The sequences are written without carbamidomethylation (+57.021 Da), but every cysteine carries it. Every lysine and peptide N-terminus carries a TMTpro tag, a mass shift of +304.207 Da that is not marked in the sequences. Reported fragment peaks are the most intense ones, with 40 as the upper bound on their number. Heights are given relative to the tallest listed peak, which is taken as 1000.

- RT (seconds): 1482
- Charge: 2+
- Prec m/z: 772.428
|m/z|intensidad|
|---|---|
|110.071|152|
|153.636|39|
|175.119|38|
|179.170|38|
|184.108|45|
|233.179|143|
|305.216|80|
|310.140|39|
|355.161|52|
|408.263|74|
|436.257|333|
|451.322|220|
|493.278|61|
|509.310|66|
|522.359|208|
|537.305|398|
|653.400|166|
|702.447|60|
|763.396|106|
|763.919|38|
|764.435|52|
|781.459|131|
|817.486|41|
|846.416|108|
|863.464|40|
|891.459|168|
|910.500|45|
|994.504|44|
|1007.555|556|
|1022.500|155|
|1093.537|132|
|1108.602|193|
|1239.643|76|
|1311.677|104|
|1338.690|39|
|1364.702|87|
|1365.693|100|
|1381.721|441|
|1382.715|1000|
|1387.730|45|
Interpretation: MTPEQMAK - almost certain
Formula: C54[13C]14H116N12[15N]4O19S2
Bond coverage: 7 of 7
From protein: Unconventional myosin-VI (Myo6, V9GX76)
Protein positions: 1053-1060
Species: Mus musculus
Observed mass: 1542.841 Da
Cleavage: one end was not made by the enzyme
Residues the ladder does not order: none
Labelled peaks:
y(1)+	451.32
y(2)+	522.36
y(3)+	653.40
y(4)+	781.46
y(5)+	910.50
y(6)+	1007.56
y(7)+	1108.60
b(1)+	436.26
b(2)+	537.31
b(4)+	763.40
b(5)+	891.46
b(6)+	1022.50
b(7)+	1093.54
y(4)-NH3+	764.44
a(1)+	408.26
a(2)+	509.31
a(5)+	863.46
a(6)+	994.50
prec-NH3++	763.92
internal PEQ	355.16
whole tag	305.22

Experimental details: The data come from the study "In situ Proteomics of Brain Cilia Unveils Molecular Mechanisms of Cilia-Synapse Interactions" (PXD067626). Source organism: Mus musculus. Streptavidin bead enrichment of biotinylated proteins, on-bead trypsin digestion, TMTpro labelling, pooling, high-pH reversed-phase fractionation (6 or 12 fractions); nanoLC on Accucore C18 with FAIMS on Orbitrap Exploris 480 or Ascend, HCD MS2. Sample details: extract: streptavidin-enriched biotinylated proteins; fraction: fraction 6. The peptides come from proteins digested with trypsin. Ion dissociation was performed by HCD.